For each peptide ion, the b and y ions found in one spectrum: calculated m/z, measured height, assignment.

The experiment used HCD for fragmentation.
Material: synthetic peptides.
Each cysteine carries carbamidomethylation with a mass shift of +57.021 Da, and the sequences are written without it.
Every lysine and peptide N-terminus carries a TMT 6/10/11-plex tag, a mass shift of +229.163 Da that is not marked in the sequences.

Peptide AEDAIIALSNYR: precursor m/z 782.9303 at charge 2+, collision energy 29
[175.119,19] y1
[301.207,20] b1
[338.182,3] y2
[430.250,20] b2
[539.257,8] y4
[545.277,100] b3
[616.314,22] b4
[652.341,7] y5
[723.378,23] y6
[729.398,43] b5
[836.462,24] y7
[842.482,31] b6
[913.519,29] b7
[949.547,10] y8
[1020.584,83] y9
[1026.603,17] b8
[1113.635,8] b9
[1135.611,21] y10
[1227.678,6] b10
[1264.653,18] y11
[1390.742,8] b11

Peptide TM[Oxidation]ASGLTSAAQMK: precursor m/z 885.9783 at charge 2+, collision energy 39
[331.218,73] b1
[376.276,100] y1
[478.253,17] b2
[483.268,3] y7^2+
[507.316,69] y2
[549.290,13] b3
[635.375,50] y3
[693.344,10] b5
[706.412,44] y4
[777.449,30] y5
[806.428,12] b6
[864.481,45] y6
[907.476,5] b7
[965.529,37] y7
[994.508,7] b8
[1065.545,6] b9
[1078.613,10] y8
[1135.634,27] y9
[1222.666,18] y10
[1264.641,5] b11
[1293.703,11] y11

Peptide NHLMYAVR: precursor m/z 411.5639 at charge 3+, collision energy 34
[175.119,21] y1
[241.140,30] b2^2+
[274.187,4] y2
[297.682,15] b3^2+
[344.213,49] b1
[345.224,19] y3
[363.202,3] b4^2+
[444.734,2] b5^2+
[445.239,1] y7^2+
[481.272,100] b2
[508.288,51] y4
[594.356,8] b3
[639.328,60] y5
[725.397,2] b4
[752.412,8] y6

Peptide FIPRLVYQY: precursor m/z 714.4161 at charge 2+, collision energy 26
[182.081,3] y1
[310.140,9] y2
[372.242,6] b4^2+
[377.239,26] b1
[428.784,4] b5^2+
[473.203,8] y3
[478.318,10] b6^2+
[490.323,36] b2
[559.850,16] b7^2+
[623.879,100] b8^2+
[743.477,3] b4
[955.629,5] b6
[1051.594,19] y8
[1246.751,3] b8

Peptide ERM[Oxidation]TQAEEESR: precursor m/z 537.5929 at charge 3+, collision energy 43
[175.119,35] y1
[258.161,22] b2^2+
[262.151,100] y2
[359.213,14] b1
[391.194,22] y3
[481.750,3] b6^2+
[520.236,24] y4
[546.271,3] b7^2+
[610.793,3] b8^2+
[649.279,24] y5
[675.314,5] b9^2+
[720.316,32] y6
[848.374,19] y7
[949.422,16] y8

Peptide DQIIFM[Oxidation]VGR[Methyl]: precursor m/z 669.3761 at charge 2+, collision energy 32
[189.135,51] y1
[246.156,12] y2
[345.197,79] b1
[473.256,55] b2
[492.260,8] y4
[586.340,68] b3
[639.328,13] y5
[699.424,100] b4
[752.412,13] y6
[846.492,46] b5
[865.496,7] y7
[993.528,28] b6
[1092.596,8] b7
[1149.618,11] b8

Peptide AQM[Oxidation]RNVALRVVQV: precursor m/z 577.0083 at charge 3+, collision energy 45
[118.086,19] y1
[246.145,24] y2
[301.207,89] b1
[345.213,5] y3
[366.705,3] b4^2+
[423.726,5] b5^2+
[429.266,100] b2
[473.261,8] b6^2+
[499.311,11] y9^2+
[508.779,22] b7^2+
[565.321,8] b8^2+
[576.301,5] b3
[577.362,24] y10^2+
[600.383,14] y5
[643.372,3] b9^2+
[713.467,22] y6
[784.504,59] y7
[883.572,22] y8
[997.615,27] y9

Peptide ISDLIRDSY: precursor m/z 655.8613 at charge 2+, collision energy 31
[182.081,9] y1
[269.113,7] y2
[343.254,24] b1
[384.140,2] y3
[430.286,4] b2
[464.295,23] b6^2+
[521.808,57] b7^2+
[540.241,6] y4
[545.313,100] b3
[565.324,20] b8^2+
[653.325,4] y5
[658.397,62] b4
[766.409,100] y6
[771.481,35] b5
[881.436,10] y7
[968.468,60] y8

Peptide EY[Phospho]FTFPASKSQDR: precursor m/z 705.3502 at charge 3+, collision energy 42
[175.119,100] y1
[290.146,7] y2
[359.213,48] b1
[418.204,8] y3
[475.267,7] y6^2+
[505.237,16] y4
[510.785,4] y7^2+
[559.312,42] y8^2+
[602.242,41] b2
[632.846,10] y9^2+
[683.370,8] y10^2+
[749.311,28] b3
[756.904,4] y11^2+
[805.407,2] b9^2+
[850.359,22] b4
[862.494,2] y5
[949.526,6] y6
[970.466,14] b12^2+
[997.427,14] b5
[1020.564,7] y7
[1117.616,34] y8
[1165.517,2] b7
[1264.685,6] y9
[1365.732,6] y10
[1512.801,3] y11

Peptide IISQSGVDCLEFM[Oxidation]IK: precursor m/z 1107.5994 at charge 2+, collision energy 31
[343.254,98] b1
[376.276,100] y1
[456.338,84] b2
[489.360,37] y2
[543.370,38] b3
[636.395,16] y3
[671.429,40] b4
[758.461,34] b5
[783.464,25] y4
[815.482,19] b6
[912.506,13] y5
[914.551,41] b7
[936.476,4] y14^2+
[1025.590,12] y6
[1029.578,83] b8
[1185.621,34] y7
[1189.608,16] b9
[1300.648,18] y8
[1302.693,18] b10
[1431.735,33] b11
[1456.738,13] y10
[1543.770,15] y11
[1578.803,14] b12
[1725.839,5] b13
[1758.860,13] y13
[1838.923,4] b14
[1871.944,7] y14